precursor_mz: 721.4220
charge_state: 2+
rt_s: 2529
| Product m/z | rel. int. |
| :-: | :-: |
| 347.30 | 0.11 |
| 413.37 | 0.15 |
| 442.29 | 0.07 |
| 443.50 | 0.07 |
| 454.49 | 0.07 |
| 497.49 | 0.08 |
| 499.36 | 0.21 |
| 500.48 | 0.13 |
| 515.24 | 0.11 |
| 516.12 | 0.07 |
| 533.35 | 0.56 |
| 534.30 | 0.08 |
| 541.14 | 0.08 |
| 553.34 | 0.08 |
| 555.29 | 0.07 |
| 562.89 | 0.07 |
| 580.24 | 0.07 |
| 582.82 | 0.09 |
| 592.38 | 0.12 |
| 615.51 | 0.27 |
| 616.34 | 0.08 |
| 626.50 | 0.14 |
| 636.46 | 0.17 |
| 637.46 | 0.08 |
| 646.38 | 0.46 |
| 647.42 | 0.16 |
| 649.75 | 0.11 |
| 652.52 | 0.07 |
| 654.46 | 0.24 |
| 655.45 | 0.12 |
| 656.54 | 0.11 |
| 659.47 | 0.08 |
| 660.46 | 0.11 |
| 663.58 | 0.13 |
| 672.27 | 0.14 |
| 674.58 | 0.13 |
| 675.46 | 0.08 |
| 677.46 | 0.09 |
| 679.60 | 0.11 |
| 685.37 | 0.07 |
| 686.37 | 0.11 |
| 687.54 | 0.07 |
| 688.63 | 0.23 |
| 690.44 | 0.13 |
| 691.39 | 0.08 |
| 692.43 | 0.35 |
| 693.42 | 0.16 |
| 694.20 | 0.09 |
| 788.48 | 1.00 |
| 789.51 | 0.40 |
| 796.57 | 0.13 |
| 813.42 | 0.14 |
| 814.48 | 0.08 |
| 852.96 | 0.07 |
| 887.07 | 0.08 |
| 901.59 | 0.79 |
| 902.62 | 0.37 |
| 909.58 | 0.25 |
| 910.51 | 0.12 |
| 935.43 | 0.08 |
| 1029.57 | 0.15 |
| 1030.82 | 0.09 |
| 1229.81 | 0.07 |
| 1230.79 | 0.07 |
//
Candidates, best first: {"VLAEKLAAIGEATR": "99%"}
PTMs: none
Mass error: -0.4 ppm
Explained intensity: 57%
Cleavages seen: 7 of 13
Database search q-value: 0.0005
Protein's organism: Homo sapiens
Order not shown by the fragments: V1-L2, A3-E4, G10-E11, A12-R14
Marked peaks: 347.30 is y3, 413.37 is b4, 442.29 is y9-18^2, 515.24 is y5-18 or y10^2, 533.35 is y5, 534.30 is y5 M+1, 615.51 is y12^2, 626.50 is a6, 636.46 is b6-18, 646.38 is y6, 647.42 is y6 M+1, 654.46 is b6, 655.45 is b6 M+1, 788.48 is y8, 789.51 is y8 M+1, 796.57 is b8, 901.59 is y9, 902.62 is y9 M+1, 909.58 is b9, 910.51 is b9 M+1, 1029.57 is y10, 1229.81 is y12

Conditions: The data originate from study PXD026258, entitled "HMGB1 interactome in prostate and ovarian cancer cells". Biological source: Homo sapiens. The sample: material: cancer cells. Protein digestion was performed with trypsin. MS2 spectra: CID, acquired on LTQ Orbitrap Velos. Expect fragment mass errors of up to 0.5 m/z.